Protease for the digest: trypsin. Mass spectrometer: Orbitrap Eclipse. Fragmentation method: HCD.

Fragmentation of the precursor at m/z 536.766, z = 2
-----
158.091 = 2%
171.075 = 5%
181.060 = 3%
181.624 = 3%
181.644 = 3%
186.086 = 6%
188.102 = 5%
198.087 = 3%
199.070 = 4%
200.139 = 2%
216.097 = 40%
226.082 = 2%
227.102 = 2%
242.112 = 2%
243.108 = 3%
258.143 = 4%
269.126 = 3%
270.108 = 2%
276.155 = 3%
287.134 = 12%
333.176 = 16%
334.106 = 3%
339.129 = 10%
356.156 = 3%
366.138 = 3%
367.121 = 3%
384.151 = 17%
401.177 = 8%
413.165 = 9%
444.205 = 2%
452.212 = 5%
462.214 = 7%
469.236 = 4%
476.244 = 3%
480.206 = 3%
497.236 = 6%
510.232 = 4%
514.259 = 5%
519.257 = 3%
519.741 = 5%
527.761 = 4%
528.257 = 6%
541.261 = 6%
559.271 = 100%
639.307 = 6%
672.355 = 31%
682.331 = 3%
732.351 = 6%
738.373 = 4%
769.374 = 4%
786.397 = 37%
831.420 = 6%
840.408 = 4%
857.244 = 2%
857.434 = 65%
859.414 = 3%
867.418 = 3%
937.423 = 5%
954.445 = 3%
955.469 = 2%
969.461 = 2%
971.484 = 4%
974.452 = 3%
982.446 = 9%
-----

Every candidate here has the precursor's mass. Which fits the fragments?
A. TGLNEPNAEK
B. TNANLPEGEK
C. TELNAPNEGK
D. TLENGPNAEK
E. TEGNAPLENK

Choose B, TNANLPEGEK.

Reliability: 0.99
Assignments: 559.271 = y5, 857.434 = y8, 216.097 = b2, 786.397 = y7, 672.355 = y6, 384.151 = b4-NH3, 333.176 = y3, 287.134 = b3, 413.165 = int(PEGE), 401.177 = b4, 462.214 = y4, 497.236 = b5-NH3, 541.261 = y5-H2O, 528.257 = precursor-NH3++, 186.086 = int(NA), 514.259 = b5, 188.102 = a2, 199.070 = b2-NH3, 971.484 = y9, 769.374 = y7-NH3, 527.761 = precursor-H2O++, 258.143 = y2-H2O, 840.408 = y8-NH3, 954.445 = y9-NH3, 269.126 = b3-H2O, 198.087 = b2-H2O, 276.155 = y2, 270.108 = b3-NH3, 158.091 = int(NA-CO), 227.102 = int(PE), 444.205 = y4-H2O